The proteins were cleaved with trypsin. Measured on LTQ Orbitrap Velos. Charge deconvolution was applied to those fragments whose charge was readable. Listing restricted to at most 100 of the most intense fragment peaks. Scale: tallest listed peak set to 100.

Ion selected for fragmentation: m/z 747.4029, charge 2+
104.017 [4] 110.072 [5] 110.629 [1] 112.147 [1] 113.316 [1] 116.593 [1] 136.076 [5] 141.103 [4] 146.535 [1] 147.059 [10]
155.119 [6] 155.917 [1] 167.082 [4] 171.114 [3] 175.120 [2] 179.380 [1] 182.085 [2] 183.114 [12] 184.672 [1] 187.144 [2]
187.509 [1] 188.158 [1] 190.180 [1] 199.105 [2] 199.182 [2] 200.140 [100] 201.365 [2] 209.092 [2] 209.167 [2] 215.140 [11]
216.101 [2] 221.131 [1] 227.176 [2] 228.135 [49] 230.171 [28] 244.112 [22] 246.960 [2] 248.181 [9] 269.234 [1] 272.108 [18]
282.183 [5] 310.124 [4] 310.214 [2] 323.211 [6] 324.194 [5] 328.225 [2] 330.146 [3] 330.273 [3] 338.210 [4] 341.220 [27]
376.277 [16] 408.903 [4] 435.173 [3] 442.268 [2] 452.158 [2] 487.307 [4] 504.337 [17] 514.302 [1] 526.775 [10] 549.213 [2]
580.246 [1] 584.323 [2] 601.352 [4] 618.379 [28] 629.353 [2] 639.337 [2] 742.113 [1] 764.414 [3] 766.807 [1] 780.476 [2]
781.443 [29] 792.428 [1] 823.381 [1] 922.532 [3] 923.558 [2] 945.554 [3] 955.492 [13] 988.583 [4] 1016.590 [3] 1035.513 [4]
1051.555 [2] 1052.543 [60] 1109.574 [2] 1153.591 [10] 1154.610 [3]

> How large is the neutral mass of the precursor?
1492.791 Da, obtained as 2 × (m/z − 1.00728).

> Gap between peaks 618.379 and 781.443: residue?
A residue mass of 163.063, that of tyrosine (Y), matches the observed gap of 163.064.

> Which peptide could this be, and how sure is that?
NLLTPC(+71.04)YNQK(+229.16) (99%)

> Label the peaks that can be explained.
* 200.140 = a2
* 1052.543 = y6
* 228.135 = b2
* 781.443 = y4
* 618.379 = y3
* 230.171 = cleaved tag
* 341.220 = b3
* 244.112 = int(PC(+71.04)-CO)
* 272.108 = int(PC(+71.04))
* 504.337 = y2
* 376.277 = y1
* 955.492 = y5
* 215.140 = int(LT)
* 1153.591 = y7
* 526.775 = y6++
* 323.211 = b3-H2O
* 136.076 = imm. Y
* 324.194 = b3-NH3
* 1035.513 = y6-NH3
* 601.352 = y3-NH3
* 487.307 = y2-NH3
* 435.173 = int(PC(+71.04)Y)
* 764.414 = y4-NH3
* 442.268 = b4
* 227.176 = int(LL)
* 549.213 = int(PC(+71.04)YN)
* 187.144 = int(LT-CO)
* 328.225 = int(LLT)
* 310.214 = int(LLT-H2O)
* 199.182 = int(LL-CO)
* 452.158 = int(C(+71.04)YN)

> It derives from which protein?
Beta-hexosaminidase subunit beta (Hexb, P20060), residues 283 to 292.

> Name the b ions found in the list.
b2, b3 and b4.

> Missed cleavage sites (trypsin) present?
Missed sites: 0.